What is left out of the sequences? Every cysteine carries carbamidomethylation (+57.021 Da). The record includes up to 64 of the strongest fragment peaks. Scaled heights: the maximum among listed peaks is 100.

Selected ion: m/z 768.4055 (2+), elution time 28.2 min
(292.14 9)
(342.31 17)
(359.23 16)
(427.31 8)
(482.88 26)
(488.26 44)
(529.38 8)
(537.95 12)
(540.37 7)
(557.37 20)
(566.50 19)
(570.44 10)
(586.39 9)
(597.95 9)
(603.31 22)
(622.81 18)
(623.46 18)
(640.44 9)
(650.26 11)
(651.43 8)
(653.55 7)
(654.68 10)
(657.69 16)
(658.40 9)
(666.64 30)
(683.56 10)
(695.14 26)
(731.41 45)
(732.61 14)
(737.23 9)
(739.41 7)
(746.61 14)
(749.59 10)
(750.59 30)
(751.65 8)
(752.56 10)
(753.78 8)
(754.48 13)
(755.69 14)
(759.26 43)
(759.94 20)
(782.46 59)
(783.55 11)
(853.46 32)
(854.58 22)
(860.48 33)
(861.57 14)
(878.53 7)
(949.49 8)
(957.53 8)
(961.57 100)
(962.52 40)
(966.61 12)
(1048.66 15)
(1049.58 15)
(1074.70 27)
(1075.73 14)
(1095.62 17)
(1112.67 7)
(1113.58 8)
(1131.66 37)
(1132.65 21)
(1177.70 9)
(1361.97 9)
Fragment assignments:
* 961.57 = y8
* 731.41 = y6
* 488.26 = y4
* 759.26 = parent-H2O++
* 962.52 = y8 M+1
* 1131.66 = y10
* 860.48 = y7
* 666.64 = y12++
* 1074.70 = y9
* 695.14 = y13++
* 603.31 = y5
* 1132.65 = y10 M+1
* 557.37 = b6-H2O
* 566.50 = y10++
* 622.81 = y11++
* 342.31 = y3-NH3
* 359.23 = y3
* 1048.66 = b10
* 861.57 = y7 M+1
* 1075.73 = y9 M+1
* 537.95 = y9++
* 1177.70 = b11
* 586.39 = y5-NH3
* 292.14 = b3
* 658.40 = b7-H2O
* 1113.58 = y10-H2O
Best match: FGSLGLTEKDEALR - 99%
PTMs: none | Precursor mass error: -1.7 ppm | Share of listed intensity explained: 56% | Cleavages seen: 11 of 13 | Protein: Uncharacterized protein (Tb07.28B13.550, Q57WG6) | Order not shown by the fragments: A12-R14

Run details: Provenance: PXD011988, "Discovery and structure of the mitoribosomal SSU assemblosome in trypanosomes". The sample comes from Trypanosoma brucei brucei TREU927. The proteins had been digested by trypsin. Instrument for these spectra: LTQ Orbitrap Elite. MS2 resolution: low (0.5 m/z tolerance).